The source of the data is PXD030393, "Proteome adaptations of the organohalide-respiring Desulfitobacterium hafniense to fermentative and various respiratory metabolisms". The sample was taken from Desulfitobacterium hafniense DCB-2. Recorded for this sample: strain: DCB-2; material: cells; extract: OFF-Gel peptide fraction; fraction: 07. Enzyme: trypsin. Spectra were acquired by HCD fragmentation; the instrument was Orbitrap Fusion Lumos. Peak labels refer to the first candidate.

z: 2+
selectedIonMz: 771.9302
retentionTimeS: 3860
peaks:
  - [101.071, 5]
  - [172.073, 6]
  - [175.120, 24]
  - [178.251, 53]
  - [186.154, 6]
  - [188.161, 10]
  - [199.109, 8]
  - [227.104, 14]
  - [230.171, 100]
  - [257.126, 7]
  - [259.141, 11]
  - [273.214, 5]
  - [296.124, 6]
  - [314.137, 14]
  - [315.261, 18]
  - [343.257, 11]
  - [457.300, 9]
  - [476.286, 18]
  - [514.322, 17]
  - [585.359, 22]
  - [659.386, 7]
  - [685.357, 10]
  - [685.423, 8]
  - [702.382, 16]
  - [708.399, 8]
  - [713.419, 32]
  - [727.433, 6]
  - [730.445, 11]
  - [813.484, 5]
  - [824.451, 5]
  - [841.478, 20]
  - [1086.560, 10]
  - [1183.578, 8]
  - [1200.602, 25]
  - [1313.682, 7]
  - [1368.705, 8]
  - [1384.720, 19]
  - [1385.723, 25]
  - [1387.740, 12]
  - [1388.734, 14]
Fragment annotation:
101.071	imm(Q)
172.073	internal NG
175.120	y1
199.109	internal PE-CO
227.104	internal PE
230.171	cleaved tag
257.126	internal QQ
259.141	y2-NH3
296.124	internal PES-H2O
314.137	internal PES
315.261	a1
343.257	b1
457.300	b2
476.286	y4
514.322	b3
585.359	b4
685.357	y6-NH3
685.423	a5
702.382	y6
713.419	b5
813.484	a6
824.451	b6-NH3
841.478	b6
1086.560	y10
1183.578	y11-NH3
1200.602	y11
Sequence: (tmt)-INGAQQPESLTR
Match confidence: 99%
Formula: C62[13C]4H112N19[15N]O22
Calculated monoisotopic mass: 1541.8365 Da
Precursor mass error: +6.1 ppm
Intensity explained: 69%
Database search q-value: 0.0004
Species: Desulfitobacterium hafniense
Neutral mass: 1541.846 Da
Order taken from the database: P7-E8, S9-T11